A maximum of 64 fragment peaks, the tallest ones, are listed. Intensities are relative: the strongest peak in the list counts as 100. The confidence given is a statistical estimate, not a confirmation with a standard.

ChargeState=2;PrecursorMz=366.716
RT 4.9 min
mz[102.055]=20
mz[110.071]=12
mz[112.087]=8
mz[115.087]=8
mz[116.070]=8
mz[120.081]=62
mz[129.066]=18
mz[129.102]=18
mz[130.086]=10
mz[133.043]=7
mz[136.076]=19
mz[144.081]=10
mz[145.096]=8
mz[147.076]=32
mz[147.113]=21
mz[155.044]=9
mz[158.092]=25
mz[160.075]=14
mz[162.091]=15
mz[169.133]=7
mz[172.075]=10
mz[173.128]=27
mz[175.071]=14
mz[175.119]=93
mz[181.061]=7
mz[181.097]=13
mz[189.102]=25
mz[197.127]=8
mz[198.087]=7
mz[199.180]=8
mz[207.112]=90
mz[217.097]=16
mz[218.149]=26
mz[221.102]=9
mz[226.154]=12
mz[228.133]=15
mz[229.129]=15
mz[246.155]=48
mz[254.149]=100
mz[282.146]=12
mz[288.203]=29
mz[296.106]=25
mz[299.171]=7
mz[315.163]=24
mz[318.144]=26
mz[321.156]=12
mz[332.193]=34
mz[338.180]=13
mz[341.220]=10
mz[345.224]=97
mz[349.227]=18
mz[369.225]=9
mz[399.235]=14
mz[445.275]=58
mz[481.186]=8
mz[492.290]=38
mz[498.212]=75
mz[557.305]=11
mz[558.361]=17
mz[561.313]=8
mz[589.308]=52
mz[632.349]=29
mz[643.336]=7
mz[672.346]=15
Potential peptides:
1. SSILNAK (50%)
2. SSLLNAK (50%)
These differ only by I and L, which have the same mass.
Precursor neutral mass: 731.417 Da
Ion assignments for the leading candidate:
147.113 → y1
218.149 → y2
332.193 → y3
445.275 → y4
558.361 → y5
175.071 → b2
129.102 → y1-H2O
130.086 → y1-NH3
315.163 → y3-NH3
147.076 → a2

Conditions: enzyme=trypsin. MS used: Orbitrap Fusion Lumos.